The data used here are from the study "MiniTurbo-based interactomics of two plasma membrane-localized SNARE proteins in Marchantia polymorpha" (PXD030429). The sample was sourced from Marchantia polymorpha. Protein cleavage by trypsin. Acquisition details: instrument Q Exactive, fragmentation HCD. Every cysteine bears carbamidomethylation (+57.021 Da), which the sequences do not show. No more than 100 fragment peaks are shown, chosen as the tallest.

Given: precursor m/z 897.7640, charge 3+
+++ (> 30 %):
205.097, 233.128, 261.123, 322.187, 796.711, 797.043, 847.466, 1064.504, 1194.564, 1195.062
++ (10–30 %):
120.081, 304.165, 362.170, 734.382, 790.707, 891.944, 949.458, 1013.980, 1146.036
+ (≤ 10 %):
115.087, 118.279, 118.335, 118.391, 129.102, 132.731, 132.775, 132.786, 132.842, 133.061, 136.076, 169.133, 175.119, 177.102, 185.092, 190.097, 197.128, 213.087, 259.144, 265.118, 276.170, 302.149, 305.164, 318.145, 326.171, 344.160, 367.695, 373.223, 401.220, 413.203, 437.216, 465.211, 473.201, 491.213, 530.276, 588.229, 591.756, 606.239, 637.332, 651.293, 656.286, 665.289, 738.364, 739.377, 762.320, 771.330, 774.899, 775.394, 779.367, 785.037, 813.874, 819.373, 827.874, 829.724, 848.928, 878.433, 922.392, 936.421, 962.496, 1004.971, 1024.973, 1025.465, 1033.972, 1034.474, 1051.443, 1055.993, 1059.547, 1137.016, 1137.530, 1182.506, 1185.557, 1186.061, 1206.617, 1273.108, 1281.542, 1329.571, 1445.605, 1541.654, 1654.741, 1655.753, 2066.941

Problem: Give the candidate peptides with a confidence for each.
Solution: {"FGVPYTEDSFARDFPDLPSLDFR": 0.99}

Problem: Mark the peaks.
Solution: 175.119 (y1), 322.187 (y2), 437.216 (y3), 637.332 (y5), 734.382 (y6), 367.695 (y6++), 847.466 (y7), 962.496 (y8), 1059.547 (y9), 530.276 (y9++), 1206.617 (y10), 739.377 (y12++), 774.899 (y13++), 891.944 (y15++), 949.458 (y16++), 1013.980 (y17++), 1064.504 (y18++), 1146.036 (y19++), 1194.564 (y20++), 796.711 (y20+++), 205.097 (b2), 304.165 (b3), 401.220 (b4), 1185.557 (b21++), 305.164 (y2-NH3), 1004.971 (y17-H2O++), 1055.993 (y18-NH3++), 1137.016 (y19-H2O++), 1137.530 (y19-NH3++), 1186.061 (y20-NH3++), 177.102 (a2), 276.170 (a3), 373.223 (a4), 169.133 (int VP-CO), 185.092 (int PS), 197.128 (int VP), 213.087 (int PD), 233.128 (int PY-CO), 261.123 (int PY), 265.118 (int YT), 326.171 (int PDL), 344.160 (int PYT-H2O), 362.170 (int PYT), 413.203 (int DLPS), 491.213 (int PYTE), 606.239 (int PYTED), 120.081 (F immonium), 136.076 (Y immonium), 797.043 (y20+++ 13C), 1195.062 (y20++ 13C)